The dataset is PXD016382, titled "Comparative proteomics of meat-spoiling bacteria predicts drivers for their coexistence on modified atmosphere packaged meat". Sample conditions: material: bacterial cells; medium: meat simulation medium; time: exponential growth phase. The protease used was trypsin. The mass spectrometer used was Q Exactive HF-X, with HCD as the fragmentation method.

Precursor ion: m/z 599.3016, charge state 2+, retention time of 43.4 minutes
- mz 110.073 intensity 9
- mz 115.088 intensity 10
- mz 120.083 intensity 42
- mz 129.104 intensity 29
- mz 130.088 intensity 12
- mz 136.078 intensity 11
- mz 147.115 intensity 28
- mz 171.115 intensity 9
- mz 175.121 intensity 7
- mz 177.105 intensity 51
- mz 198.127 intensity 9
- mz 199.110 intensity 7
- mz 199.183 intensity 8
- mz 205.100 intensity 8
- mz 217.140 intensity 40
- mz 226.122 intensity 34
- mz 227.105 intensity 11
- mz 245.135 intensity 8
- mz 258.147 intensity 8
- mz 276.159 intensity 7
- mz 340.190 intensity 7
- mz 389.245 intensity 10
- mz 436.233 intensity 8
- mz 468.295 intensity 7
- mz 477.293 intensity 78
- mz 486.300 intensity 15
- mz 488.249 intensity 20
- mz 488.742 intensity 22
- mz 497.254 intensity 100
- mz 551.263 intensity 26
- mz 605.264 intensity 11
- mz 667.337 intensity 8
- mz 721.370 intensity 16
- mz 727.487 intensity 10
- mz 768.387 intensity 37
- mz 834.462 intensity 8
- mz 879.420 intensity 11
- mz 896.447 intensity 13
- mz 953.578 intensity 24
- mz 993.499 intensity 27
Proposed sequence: GFPQTYDLEK (99%)
Mods: none
Precursor mass error: +14.4 ppm
Explained intensity: 62%
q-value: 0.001
Species: Leuconostoc gasicomitatum
Measured neutral mass: 1196.589 Da
Annotation:
- y8^2, 497.25
- a2, 177.11
- imm(F), 120.08
- y6, 768.39
- PQ internal, 226.12
- y1-H2O, 129.10
- y1, 147.12
- y8, 993.50
- y8-NH3^2, 488.74
- y8-H2O^2, 488.25
- y7, 896.45
- y1-NH3, 130.09
- imm(Y), 136.08
- y7-NH3, 879.42
- PQTYD internal, 605.26
- y3, 389.25
- PQ-CO internal, 198.13
- b2, 205.10
- y2-H2O, 258.15
- y5, 667.34
- y2, 276.16